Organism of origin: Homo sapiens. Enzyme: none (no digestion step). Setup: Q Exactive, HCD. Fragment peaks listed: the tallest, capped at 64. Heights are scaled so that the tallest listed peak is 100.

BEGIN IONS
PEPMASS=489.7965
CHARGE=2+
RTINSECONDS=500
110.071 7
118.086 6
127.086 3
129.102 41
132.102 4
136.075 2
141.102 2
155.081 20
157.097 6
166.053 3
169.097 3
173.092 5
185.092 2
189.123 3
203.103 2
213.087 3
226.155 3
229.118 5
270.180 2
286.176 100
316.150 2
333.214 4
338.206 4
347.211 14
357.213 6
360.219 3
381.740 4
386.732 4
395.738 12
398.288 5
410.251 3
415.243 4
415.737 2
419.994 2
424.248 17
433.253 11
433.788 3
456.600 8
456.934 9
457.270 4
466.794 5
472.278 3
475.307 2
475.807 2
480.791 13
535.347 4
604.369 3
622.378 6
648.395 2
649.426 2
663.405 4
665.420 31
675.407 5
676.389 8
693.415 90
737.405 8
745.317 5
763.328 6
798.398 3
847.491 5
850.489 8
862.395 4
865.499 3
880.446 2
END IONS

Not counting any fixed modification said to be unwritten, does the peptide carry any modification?
Nope.

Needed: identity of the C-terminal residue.
It is leucine or isoleucine (L/I).

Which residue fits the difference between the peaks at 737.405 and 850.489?
Taking the difference yields 113.084, in agreement with leucine or isoleucine (L/I), residue mass 113.084.

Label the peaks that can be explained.
imm. H 110.071 | int. PG-CO 127.086 | y1 132.102 | int. AP-CO 141.102 | int. PG 155.081 | int. AP 169.097 | y2 189.123 | y3 286.176 | b6-H2O²⁺ 338.206 | b6²⁺ 347.211 | y4 357.213 | b7-H2O²⁺ 386.732 | b7²⁺ 395.738 | b3 398.288 | b8-H2O²⁺ 415.243 | b8-NH3²⁺ 415.737 | b8²⁺ 424.248 | prec-H2O²⁺ 480.791 | b4 535.347 | b5-H2O 604.369 | b5 622.378 | a6 665.420 | b6-H2O 675.407 | b6-NH3 676.389 | b6 693.415 | y7 737.405 | b8 847.491 | y8 850.489

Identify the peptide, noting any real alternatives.
KLRHSAPGL, probability 0.99